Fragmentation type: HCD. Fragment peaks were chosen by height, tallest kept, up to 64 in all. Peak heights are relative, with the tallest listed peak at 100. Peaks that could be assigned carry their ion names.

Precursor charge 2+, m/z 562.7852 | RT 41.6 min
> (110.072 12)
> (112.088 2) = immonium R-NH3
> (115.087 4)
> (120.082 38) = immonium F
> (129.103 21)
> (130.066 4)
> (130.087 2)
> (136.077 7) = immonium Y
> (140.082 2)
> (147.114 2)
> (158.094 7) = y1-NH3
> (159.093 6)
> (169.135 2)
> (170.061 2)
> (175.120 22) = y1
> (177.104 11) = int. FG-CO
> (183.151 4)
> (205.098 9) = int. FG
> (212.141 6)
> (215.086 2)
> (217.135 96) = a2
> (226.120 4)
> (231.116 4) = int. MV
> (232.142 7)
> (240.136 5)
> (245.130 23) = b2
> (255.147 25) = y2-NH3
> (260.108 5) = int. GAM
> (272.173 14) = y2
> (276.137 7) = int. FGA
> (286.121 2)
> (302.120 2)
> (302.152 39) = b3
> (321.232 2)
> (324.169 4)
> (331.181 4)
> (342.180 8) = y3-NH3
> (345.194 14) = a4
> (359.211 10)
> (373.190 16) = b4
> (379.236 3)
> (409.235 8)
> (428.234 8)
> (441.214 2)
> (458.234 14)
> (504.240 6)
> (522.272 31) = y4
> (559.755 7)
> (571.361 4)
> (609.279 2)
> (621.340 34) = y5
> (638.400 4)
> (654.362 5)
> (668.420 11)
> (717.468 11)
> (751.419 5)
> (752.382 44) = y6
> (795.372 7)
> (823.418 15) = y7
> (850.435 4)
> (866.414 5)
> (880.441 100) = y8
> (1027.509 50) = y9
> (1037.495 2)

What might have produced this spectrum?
{"PFGAMVYSPR": "99%"}

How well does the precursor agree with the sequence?
Referenced to the computed m/z of 562.7815, the error is +6.6 ppm.

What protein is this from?
Glutathione hydrolase 5 proenzyme (GGT5, P36269), residues 410 to 419.

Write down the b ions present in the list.
b2, b3 and b4.